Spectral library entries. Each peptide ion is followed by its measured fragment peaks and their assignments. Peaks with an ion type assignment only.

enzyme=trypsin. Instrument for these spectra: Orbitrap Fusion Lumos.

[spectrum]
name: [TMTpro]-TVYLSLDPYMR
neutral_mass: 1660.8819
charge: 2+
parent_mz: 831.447
MZ | Relative intensity | Ion
175.1183 | 4 | y1
233.1277 | 1 | int PY-28
261.1222 | 2 | int PY
289.1318 | 2 | y2-17
305.2131 | 1 | cleaved tag
392.1632 | 1 | int PYM
406.2605 | 6 | b1
477.3321 | 1 | a2
487.3177 | 1 | b2-18
505.3287 | 5 | b2
549.2464 | 7 | y4-17
566.2730 | 100 | y4
640.3957 | 2 | a3
668.3909 | 6 | b3
781.4748 | 5 | b4
822.4376 | 1 | precursor-18^2
850.4987 | 1 | b5-18
868.5073 | 3 | b5
881.4108 | 2 | y7
963.5845 | 1 | b6-18
994.4990 | 3 | y8
1096.6158 | 16 | b7
1157.5596 | 3 | y9
1256.6272 | 2 | y10
How sure: 99%

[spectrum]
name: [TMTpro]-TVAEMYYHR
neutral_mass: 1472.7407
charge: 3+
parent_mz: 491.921
MZ | Relative intensity | Ion
136.0756 | 50 | Y immonium
175.1188 | 51 | y1
238.1245 | 5 | y3^2
295.1515 | 18 | y2-17
301.1290 | 17 | int YH
305.2138 | 18 | cleaved tag
312.1777 | 30 | y2
319.6563 | 8 | y4^2
406.2617 | 95 | b1
475.2404 | 66 | y3
487.3188 | 17 | b2-18
505.3302 | 100 | b2
548.3727 | 6 | a3
576.3673 | 95 | b3
621.2803 | 6 | y4-17
638.3043 | 90 | y4
677.4158 | 11 | a4
705.4100 | 96 | b4
752.3188 | 8 | y5-17
769.3439 | 68 | y5
836.4477 | 17 | b5
880.3796 | 11 | y6-18
881.3665 | 6 | y6-17
898.3868 | 35 | y6
969.4220 | 19 | y7
999.5064 | 4 | b6
How sure: 99%

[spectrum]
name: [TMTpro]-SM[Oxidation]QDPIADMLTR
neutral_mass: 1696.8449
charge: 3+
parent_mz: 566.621
MZ | Relative intensity | Ion
175.1187 | 10 | y1
183.1490 | 35 | int PI-28
211.1440 | 7 | int PI
244.0925 | 8 | int QD
259.1399 | 8 | y2-17
305.2144 | 11 | cleaved tag
392.2461 | 39 | b1
397.2066 | 11 | int DPIA
458.7488 | 8 | y8^2
475.2825 | 11 | b2-64
503.2656 | 2 | y4-17
520.2903 | 56 | y4
528.2494 | 4 | int PIADM
539.2815 | 44 | b2
603.3421 | 5 | b3-64
618.2959 | 4 | y5-17
635.3174 | 29 | y5
641.3356 | 3 | int PIADML
667.3376 | 11 | b3
706.3544 | 99 | y6
718.3679 | 33 | b4-64
764.3565 | 3 | b4-18
765.3395 | 4 | b4-17
782.3666 | 48 | b4
819.4375 | 28 | y7
898.4830 | 3 | y8-18
899.4676 | 4 | y8-17
916.4904 | 100 | y8
1031.5182 | 3 | y9
How sure: 99%